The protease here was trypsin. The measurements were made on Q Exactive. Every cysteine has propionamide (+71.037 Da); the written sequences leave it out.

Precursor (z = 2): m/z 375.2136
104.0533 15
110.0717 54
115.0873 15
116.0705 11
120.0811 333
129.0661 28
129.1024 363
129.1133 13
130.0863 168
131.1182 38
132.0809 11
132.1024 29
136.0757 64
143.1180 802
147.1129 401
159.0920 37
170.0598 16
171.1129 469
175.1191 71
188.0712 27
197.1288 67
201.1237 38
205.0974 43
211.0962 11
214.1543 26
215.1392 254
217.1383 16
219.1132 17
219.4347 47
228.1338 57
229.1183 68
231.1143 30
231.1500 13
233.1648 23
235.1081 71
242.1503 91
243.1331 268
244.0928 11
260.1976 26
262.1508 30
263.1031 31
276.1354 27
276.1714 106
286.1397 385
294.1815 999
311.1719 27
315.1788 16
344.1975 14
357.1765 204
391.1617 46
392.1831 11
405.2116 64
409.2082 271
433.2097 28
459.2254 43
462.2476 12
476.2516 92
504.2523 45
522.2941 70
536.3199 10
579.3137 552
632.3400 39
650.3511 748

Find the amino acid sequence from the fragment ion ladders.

Precursor m/z 375.2136 at 2+ works out to 748.413 Da neutral mass.

y ladder, starting at 19.018 for water plus a proton, read from the C-terminus:
y1 147.1129: +128.0951 = K
y2 294.1815: +147.0686 = F
y3 409.2082: +115.0267 = D
y4 522.2941: +113.0859 = L/I
y5 579.3137: +57.0196 = G
y6 650.3511: +71.0374 = A
Subtracting the last y ion from MH+: 99.07 = V

The b ladder begins at 1.007 (a proton) and is read from the N-terminus:
b2 171.1129: +170.1056 = possibly A + V, or G + L/I
b3 228.1338: +57.0209 = G

Assigned peptide VAGLDFK, theoretical mass 748.412 Da. Note that the steps do not separate L from I.

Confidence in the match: firm
Peaks accounted for:
imm. F: 120.0811
internal AG: 129.0661
y1-H2O: 129.1024
y1-NH3: 130.0863
a2: 143.1180
y1: 147.1129
b2: 171.1129
internal LD-CO: 201.1237
b3: 228.1338
internal LD: 229.1183
internal DF-CO: 235.1081
internal AGL: 242.1503
internal DF: 263.1031
y2-H2O: 276.1714
internal GLD: 286.1397
y2: 294.1815
internal AGLD: 357.1765
y3-NH3: 392.1831
y3: 409.2082
internal GLDF: 433.2097
y4: 522.2941
y5: 579.3137
y6-H2O: 632.3400
y6: 650.3511